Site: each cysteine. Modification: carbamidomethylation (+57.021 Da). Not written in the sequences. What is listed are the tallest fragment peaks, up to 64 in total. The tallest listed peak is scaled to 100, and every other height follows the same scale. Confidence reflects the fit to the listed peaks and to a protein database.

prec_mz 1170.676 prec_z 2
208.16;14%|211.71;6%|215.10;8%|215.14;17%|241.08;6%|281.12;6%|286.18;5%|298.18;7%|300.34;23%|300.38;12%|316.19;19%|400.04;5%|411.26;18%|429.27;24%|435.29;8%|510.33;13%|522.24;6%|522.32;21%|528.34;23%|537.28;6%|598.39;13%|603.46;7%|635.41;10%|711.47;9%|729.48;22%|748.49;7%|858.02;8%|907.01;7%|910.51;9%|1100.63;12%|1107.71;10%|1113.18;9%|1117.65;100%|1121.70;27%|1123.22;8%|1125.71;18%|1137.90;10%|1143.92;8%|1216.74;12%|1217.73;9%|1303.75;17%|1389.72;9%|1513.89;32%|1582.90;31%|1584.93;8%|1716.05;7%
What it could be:
- TITLVK[+4.0251]S[+79.9663]PISVPGGSALISNLGK[+4.0251] (prob. 0.99)
Modifications: a SILAC label on K6, phosphorylation on S7 and a SILAC label on K23
Molecular formula: C101H171[2H]8N26O34P
Share of listed intensity explained: 62%
Bond coverage: 11 of 22
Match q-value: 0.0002
Species: Homo sapiens
Residues whose order the peaks leave open: T1-I2, K6-S7, P8-I9, S10-V11, P12-A16, N20-L21, G22-K23
Marked peaks:
1117.65	y12+
1513.89	y16+
1121.70	prec-H3PO4++
429.27	b4+
528.34	b5+
729.48	b7-H3PO4+
522.32	y5+
316.19	b3+
411.26	b4-H2O+
1125.71	b11-H3PO4+
1303.75	y14+
215.14	b2+
208.16	y2+
510.33	b5-H2O+
1100.63	y12-NH3+
858.02	y18-H3PO4++
435.29	y4+
748.49	y7+
298.18	b3-H2O+
907.01	y18++

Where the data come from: The sample comes from Homo sapiens. Recorded for this sample: strain: Jurkat (CD22BBz CAR clone) co-incubated with NALM6; material: cells; time: 15 min co-incubation; extract: phosphopeptides (TiO2 and Fe-NTA enrichment); fraction: high pH fraction 6. Proteolysis: trypsin. The mass spectrometer used was Q Exactive HF-X, with HCD as the fragmentation method.